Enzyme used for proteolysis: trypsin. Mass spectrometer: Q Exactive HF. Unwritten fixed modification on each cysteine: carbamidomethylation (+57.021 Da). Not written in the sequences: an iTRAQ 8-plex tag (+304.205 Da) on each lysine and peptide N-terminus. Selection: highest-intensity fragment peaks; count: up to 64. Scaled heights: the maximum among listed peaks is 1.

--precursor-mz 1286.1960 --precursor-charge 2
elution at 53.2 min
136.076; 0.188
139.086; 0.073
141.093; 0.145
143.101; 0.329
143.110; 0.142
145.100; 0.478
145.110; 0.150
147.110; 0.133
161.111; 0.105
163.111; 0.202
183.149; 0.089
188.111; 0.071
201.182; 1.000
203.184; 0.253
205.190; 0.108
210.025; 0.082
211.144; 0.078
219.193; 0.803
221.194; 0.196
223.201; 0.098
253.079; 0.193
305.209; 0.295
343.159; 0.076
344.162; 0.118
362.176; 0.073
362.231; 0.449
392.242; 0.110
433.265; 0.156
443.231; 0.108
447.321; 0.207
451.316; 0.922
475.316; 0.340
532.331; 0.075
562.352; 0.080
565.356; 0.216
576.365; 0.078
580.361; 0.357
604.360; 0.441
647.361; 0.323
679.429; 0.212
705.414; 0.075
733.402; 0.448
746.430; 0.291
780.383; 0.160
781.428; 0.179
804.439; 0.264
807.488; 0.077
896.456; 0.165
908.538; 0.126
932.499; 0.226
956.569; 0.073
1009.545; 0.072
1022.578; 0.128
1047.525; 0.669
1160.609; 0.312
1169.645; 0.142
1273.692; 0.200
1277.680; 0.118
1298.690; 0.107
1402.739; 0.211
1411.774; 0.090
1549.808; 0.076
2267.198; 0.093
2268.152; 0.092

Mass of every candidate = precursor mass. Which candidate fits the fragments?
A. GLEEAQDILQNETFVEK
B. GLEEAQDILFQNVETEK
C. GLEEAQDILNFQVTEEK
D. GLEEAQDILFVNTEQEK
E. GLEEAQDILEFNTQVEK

The answer is GLEEAQDILEFNTQVEK, option E. Count of matched b and y ions: 14 for A, 13 for B, 13 for C, 13 for D and 20 for E.

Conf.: firm
Peak labels: b1 (362.231), a2 (447.321), y1 (451.316), b2 (475.316), y2-H2O (562.352), a3 (576.365), y2 (580.361), b3 (604.360), y3 (679.429), b4 (733.402), b5 (804.439), y4 (807.488), y5 (908.538), b6 (932.499), y6 (1022.578), b7 (1047.525), b8 (1160.609), y7 (1169.645), b9 (1273.692), p-NH3++ (1277.680), y8 (1298.690), b10 (1402.739), y9 (1411.774), b11 (1549.808)